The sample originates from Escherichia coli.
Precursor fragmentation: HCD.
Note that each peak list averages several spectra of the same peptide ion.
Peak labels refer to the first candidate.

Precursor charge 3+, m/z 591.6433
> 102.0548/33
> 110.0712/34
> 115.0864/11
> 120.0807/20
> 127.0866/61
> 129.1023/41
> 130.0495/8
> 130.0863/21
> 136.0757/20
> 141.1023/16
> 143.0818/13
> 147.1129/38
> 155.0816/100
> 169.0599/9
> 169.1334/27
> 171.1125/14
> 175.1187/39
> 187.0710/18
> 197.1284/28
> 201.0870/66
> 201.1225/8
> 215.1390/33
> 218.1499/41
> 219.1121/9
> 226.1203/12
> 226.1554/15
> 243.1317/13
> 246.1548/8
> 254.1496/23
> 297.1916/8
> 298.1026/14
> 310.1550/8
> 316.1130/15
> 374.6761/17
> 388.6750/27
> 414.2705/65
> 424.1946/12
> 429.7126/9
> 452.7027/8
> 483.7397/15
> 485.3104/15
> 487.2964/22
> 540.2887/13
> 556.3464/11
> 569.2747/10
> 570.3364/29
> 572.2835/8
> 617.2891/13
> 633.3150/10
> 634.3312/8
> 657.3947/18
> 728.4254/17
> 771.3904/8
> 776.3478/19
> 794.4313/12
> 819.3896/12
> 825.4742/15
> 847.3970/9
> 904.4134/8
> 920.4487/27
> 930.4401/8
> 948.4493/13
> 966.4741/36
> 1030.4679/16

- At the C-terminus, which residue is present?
  The residue is lysine (K).

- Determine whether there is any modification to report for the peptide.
  Yes, list a sodium ion in place of a proton on E9.

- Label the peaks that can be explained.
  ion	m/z
a2+	127.0866
y1-H2O+	129.1023
y1-NH3+	130.0863
y1+	147.1129
b2+	155.0816
y2-NH3+	201.1225
y2+	218.1499
a3+	226.1554
b3+	254.1496
y4+	414.2705
y5+	485.3104
y18+++	540.2887
y6+	556.3464
y7+	657.3947
y8+	728.4254
b9+	776.3478
a10+	819.3896
y9+	825.4742
b10+	847.3970
a11+	920.4487
b11-H2O+	930.4401
b11+	948.4493

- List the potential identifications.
  GPVAAASAEATPATAAPVAK + a sodium ion in place of a proton (+21.982 Da) (site open)
Confidence: confident, 99%
Other candidates: n/a